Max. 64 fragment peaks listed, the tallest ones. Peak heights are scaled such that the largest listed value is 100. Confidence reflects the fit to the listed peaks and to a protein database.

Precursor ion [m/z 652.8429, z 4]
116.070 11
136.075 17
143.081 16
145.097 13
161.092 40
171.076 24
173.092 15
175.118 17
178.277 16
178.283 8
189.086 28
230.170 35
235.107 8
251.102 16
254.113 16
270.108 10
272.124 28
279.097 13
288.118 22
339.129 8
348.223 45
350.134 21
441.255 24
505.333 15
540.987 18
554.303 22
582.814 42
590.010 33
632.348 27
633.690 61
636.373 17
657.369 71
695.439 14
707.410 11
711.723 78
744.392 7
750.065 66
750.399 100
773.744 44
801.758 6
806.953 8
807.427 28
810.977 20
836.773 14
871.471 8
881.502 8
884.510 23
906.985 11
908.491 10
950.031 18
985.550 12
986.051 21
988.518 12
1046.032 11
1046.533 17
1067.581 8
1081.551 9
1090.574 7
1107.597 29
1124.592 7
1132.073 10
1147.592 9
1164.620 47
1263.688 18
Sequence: TSTADYAMFK[TMT6plex]VGPEADK[TMT6plex]YR [confident, 99%]
Mods: a TMT 6/10/11-plex tag on K10 and a TMT 6/10/11-plex tag on K17
Formula: C111[13C]8H184N26[15N]2O35S
Error: +0.6 ppm
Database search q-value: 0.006
Protein match: Fibrinogen gamma chain (FGG, A0A8P0TNR1)
Location: 283-301
Precursor neutral mass: 2607.342 Da
Residues the ladder does not order: T1-S2, P13-E14, A15-D16, K17-Y18
Peak assignments: 750.399 y15+++ iso1; 711.723 y14+++; 657.369 y13+++; 750.065 y15+++; 633.690 y12+++; 1164.620 y8; 348.223 y3++; 773.744 y16+++; 582.814 y8++; 161.092 a2; 230.170 tag ion; 590.010 y11+++; 1107.597 y7; 807.427 y17+++; 189.086 b2; 272.124 b3-H2O; 632.348 y9++; 171.076 b2-H2O; 441.255 y5++; 884.510 y11++; 554.303 y7++; 288.118 int. TAD; 986.051 y13++ iso1; 350.134 int. ADY; 810.977 y10++; 950.031 y12++; 540.987 y10+++; 1263.688 y9; 175.118 y1; 636.373 int. MFK[TMT6plex]; 136.075 imm Y; 251.102 int. DY-CO; 173.092 int. TA; 505.333 int. FK[TMT6plex]; 695.439 y3; 145.097 int. TA-CO; 279.097 int. DY; 985.550 y13++; 707.410 int. AMFK[TMT6plex]; 270.108 int. TAD-H2O; 1147.592 y8-NH3; 881.502 y5; 235.107 int. YA; 1124.592 y15++; 1090.574 y7-NH3

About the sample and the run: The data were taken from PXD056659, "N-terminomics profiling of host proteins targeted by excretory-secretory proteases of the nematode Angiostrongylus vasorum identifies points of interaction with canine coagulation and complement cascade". The study covers Canis lupus familiaris and Angiostrongylus vasorum. Sample details: material: plasma (citrate); health: healthy; tmt channels: Angiostrongylus vasorum ESP-treated and PBS control, 5 dogs each; extract: post-polymer N-terminal peptides (TAILS). Digestion enzyme: trypsin. The fragmentation method was HCD, and the measurements were made on Orbitrap Fusion Lumos.